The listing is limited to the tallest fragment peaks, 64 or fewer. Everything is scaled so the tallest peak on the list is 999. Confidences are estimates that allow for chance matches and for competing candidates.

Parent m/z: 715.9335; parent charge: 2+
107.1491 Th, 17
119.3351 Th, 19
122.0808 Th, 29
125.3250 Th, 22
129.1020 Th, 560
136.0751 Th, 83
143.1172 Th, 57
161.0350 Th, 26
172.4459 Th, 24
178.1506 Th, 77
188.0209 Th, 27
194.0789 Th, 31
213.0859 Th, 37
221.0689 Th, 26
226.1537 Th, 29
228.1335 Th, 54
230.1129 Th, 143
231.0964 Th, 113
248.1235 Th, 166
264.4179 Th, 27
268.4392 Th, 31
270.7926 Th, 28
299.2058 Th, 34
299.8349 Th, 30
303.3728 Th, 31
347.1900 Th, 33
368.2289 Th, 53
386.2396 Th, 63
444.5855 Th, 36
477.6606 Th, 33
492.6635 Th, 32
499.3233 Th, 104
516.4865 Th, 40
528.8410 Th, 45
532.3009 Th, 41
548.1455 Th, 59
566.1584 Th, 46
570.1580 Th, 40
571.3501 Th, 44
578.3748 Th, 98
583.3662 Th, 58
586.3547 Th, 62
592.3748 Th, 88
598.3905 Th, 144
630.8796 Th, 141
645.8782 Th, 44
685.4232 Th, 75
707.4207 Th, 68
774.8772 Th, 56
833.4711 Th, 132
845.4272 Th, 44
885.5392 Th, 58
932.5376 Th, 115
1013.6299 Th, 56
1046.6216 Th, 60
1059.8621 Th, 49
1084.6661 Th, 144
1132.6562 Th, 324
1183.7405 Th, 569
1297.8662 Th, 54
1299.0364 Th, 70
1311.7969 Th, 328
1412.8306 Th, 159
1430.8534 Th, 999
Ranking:
1) GLKSLVSKGTLVQT, probability 0.50
2) GIKSLVSKGTLVQT, probability 0.50
Leucine and isoleucine cannot be told apart here.
Neutral mass: 1429.852 Da
Identified fragments (top candidate):
107.1491 Th, 17 unassigned
119.3351 Th, 19 unassigned
122.0808 Th, 29 unassigned
125.3250 Th, 22 unassigned
129.1020 Th, 560 unassigned
136.0751 Th, 83 unassigned
143.1172 Th, 57 a2
161.0350 Th, 26 unassigned
172.4459 Th, 24 unassigned
178.1506 Th, 77 unassigned
188.0209 Th, 27 unassigned
194.0789 Th, 31 unassigned
213.0859 Th, 37 unassigned
221.0689 Th, 26 unassigned
226.1537 Th, 29 unassigned
228.1335 Th, 54 int(VQ)
230.1129 Th, 143 y2-H2O
231.0964 Th, 113 y2-NH3
248.1235 Th, 166 y2
264.4179 Th, 27 unassigned
268.4392 Th, 31 unassigned
270.7926 Th, 28 unassigned
299.2058 Th, 34 b3
299.8349 Th, 30 unassigned
303.3728 Th, 31 unassigned
347.1900 Th, 33 y3
368.2289 Th, 53 b4-H2O
386.2396 Th, 63 b4
444.5855 Th, 36 unassigned
477.6606 Th, 33 unassigned
492.6635 Th, 32 unassigned
499.3233 Th, 104 b5
516.4865 Th, 40 unassigned
528.8410 Th, 45 unassigned
532.3009 Th, 41 unassigned
548.1455 Th, 59 unassigned
566.1584 Th, 46 unassigned
570.1580 Th, 40 unassigned
571.3501 Th, 44 unassigned
578.3748 Th, 98 unassigned
583.3662 Th, 58 b12-H2O²⁺
586.3547 Th, 62 unassigned
592.3748 Th, 88 b12²⁺
598.3905 Th, 144 b6
630.8796 Th, 141 y12²⁺
645.8782 Th, 44 unassigned
685.4232 Th, 75 b7
707.4207 Th, 68 precursor-NH3²⁺
774.8772 Th, 56 unassigned
833.4711 Th, 132 y8
845.4272 Th, 44 unassigned
885.5392 Th, 58 unassigned
932.5376 Th, 115 y9
1013.6299 Th, 56 unassigned
1046.6216 Th, 60 unassigned
1059.8621 Th, 49 unassigned
1084.6661 Th, 144 b11
1132.6562 Th, 324 y11
1183.7405 Th, 569 b12
1297.8662 Th, 54 unassigned
1299.0364 Th, 70 unassigned
1311.7969 Th, 328 b13
1412.8306 Th, 159 unassigned
1430.8534 Th, 999 precursor

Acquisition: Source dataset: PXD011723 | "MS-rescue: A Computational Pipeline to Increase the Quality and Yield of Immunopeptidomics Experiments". Derived from Homo sapiens. Keep in mind that nobody digested this sample with a protease before measuring it. Measured on Orbitrap Fusion Lumos.